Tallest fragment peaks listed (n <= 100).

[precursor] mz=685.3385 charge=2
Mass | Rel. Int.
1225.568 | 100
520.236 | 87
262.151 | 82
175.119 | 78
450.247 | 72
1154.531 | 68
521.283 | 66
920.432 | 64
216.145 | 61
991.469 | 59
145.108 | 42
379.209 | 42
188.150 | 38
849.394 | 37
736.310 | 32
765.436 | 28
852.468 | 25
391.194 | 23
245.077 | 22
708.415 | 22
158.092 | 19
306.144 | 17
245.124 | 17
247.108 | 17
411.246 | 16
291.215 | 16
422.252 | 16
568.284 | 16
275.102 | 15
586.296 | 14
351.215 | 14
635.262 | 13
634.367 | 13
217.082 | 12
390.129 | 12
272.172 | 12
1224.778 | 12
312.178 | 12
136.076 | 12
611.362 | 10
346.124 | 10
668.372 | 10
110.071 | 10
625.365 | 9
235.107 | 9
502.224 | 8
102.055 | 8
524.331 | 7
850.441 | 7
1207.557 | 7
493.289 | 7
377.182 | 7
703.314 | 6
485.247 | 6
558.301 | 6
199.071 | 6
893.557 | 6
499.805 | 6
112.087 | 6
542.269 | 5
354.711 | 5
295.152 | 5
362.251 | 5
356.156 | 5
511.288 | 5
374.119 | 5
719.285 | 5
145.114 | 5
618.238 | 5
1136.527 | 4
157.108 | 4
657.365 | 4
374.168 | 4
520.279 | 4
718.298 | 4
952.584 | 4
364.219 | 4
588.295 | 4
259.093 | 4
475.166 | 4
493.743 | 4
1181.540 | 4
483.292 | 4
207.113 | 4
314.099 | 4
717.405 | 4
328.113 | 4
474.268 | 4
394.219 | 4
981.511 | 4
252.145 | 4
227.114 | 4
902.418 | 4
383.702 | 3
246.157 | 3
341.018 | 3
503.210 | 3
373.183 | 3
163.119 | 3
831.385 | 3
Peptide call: (itraq4)-AYAALTDEESR [confident, 99%]
Elemental formula: C55[13C]3H92N15[15N]O22 | Theoretical neutral mass: 1368.6643 Da | Intensity explained: 69% | Species: Mus musculus | Stretches of unproven order: none
Peak identities: 102.055 (imm. E), 112.087 (imm. R-NH3), 136.076 (imm. Y), 145.108 (tag ion), 157.108 (y1-H2O), 158.092 (y1-NH3), 175.119 (y1), 188.150 (a1), 199.071 (int TD-H2O), 207.113 (int YA-CO), 216.145 (b1), 217.082 (int TD), 235.107 (int YA), 245.077 (int DE), 245.124 (y2-NH3), 259.093 (int EE), 262.151 (y2), 306.144 (int YAA), 328.113 (int TDE-H2O), 346.124 (int TDE), 351.215 (a2), 373.183 (y3-H2O), 374.119 (int DEE), 374.168 (y3-NH3), 379.209 (b2), 391.194 (y3), 422.252 (a3), 450.247 (b3), 475.166 (int TDEE), 493.289 (a4), 502.224 (y4-H2O), 503.210 (y4-NH3), 520.236 (y4), 521.283 (b4), 618.238 (y5-NH3), 634.367 (b5), 635.262 (y5), 717.405 (b6-H2O), 718.298 (y6-H2O), 719.285 (y6-NH3), 736.310 (y6), 831.385 (y7-H2O), 849.394 (y7), 850.441 (b7), 902.418 (y8-H2O), 920.432 (y8), 991.469 (y9), 1136.527 (y10-H2O), 1154.531 (y10)

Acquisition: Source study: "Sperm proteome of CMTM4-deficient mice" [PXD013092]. Organism: Mus musculus. Proteins were cut into peptides with trypsin. Acquisition instrument: Q Exactive.